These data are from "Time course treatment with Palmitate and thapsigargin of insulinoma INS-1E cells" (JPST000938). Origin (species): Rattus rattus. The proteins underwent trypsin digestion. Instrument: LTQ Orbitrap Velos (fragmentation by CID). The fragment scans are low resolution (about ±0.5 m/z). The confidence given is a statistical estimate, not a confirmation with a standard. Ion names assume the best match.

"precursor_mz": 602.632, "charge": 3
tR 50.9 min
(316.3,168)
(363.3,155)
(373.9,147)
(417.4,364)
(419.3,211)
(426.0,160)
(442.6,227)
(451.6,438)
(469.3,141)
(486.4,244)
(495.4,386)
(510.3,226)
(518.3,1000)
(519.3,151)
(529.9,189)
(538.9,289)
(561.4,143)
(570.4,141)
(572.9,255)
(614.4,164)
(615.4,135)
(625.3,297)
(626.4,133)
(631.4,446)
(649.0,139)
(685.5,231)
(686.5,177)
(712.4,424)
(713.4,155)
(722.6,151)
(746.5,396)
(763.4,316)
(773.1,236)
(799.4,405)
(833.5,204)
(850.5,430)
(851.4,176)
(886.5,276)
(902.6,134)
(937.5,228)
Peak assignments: y3 363.3, y4 510.3, y5 625.3, y6 712.4, y7 799.4, y8 886.5, b1 419.3, b2 518.3, b3 631.4, b4 746.5, b5 833.5, b5 2+ 417.4, b10 2+ 649.0, b11 2+ 722.6, b12 2+ 773.1, y13-H2O 2+ 685.5, b3-NH3 614.4, b6-H2O 902.6, b7-H2O 2+ 495.4, b8-H2O 2+ 538.9, b2 13C 519.3, y5 13C 626.4, y6 13C 713.4
Sequence: (+304.21)-NVLDSSSSSDFTSR [99%]
Calculated monoisotopic mass: 1804.8746 Da | Intensity explained: 64% | Bond coverage: 12 of 13 | Protein match: Calmodulin-regulated spectrin-associated protein 2 (Camsap2, D4AEC2) | Position in protein: 370-383 | Residues whose order the peaks leave open: S13-R14